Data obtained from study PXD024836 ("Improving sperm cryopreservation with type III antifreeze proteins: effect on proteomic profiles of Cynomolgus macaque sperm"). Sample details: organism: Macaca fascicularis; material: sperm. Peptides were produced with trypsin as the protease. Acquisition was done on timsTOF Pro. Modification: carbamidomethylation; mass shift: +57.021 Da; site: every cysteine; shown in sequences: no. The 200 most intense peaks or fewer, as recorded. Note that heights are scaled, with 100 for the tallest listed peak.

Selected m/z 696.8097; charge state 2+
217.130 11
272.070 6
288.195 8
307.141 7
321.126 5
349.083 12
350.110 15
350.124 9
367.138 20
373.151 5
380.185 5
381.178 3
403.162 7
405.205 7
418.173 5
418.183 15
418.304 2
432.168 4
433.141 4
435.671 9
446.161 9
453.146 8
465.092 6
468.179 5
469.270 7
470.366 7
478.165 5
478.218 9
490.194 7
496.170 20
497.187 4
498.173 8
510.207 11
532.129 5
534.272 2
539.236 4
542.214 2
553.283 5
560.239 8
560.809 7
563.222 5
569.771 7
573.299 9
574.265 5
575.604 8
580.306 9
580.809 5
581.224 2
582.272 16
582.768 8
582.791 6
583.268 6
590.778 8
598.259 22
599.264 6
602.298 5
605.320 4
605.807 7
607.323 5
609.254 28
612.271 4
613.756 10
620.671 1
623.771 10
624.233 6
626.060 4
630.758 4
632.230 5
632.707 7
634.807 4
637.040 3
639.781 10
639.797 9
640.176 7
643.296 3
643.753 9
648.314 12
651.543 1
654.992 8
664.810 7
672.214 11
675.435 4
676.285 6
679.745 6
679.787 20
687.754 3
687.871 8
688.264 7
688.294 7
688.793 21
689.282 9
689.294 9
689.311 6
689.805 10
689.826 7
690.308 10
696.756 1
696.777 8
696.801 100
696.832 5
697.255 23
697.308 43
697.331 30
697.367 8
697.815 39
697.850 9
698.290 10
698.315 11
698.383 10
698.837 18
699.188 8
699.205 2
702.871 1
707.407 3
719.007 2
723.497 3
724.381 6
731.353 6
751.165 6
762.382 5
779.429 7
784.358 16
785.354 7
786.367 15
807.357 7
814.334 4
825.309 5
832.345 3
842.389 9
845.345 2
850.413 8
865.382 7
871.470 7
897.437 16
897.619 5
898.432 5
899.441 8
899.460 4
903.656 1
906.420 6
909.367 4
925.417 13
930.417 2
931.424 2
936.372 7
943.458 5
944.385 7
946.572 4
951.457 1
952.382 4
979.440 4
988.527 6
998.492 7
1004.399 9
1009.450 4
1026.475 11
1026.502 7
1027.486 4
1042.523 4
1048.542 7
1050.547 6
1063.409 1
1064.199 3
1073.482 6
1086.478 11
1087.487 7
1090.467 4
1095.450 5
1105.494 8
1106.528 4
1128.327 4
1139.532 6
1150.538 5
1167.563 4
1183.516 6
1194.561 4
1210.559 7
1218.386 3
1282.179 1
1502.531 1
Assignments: 307.141 is y2, 350.110 is b3-NH3, 367.138 is b3, 418.173 is y3-NH3, 468.179 is a4, 478.165 is b4-H2O, 496.170 is b4, 581.224 is y4-NH3, 582.272 is y9 2+, 598.259 is y4, 599.264 is y4 M+1, 609.254 is b5, 623.771 is b10 2+, 688.294 is prec-NH3 2+, 784.358 is y6, 897.437 is y7, 898.432 is y7 M+1, 1009.450 is y8-NH3, 1026.502 is y8, 1086.478 is b9, 1087.487 is b9 M+1
Putative peptide: DNHEISVYQCK - very strong
Modifications: only the fixed ones
Elemental formula: C58H89N17O21S
Mass error: -6.5 ppm
Matched intensity: 16%
Cleavages seen: 7 of 10
Termini: one end was not made by the enzyme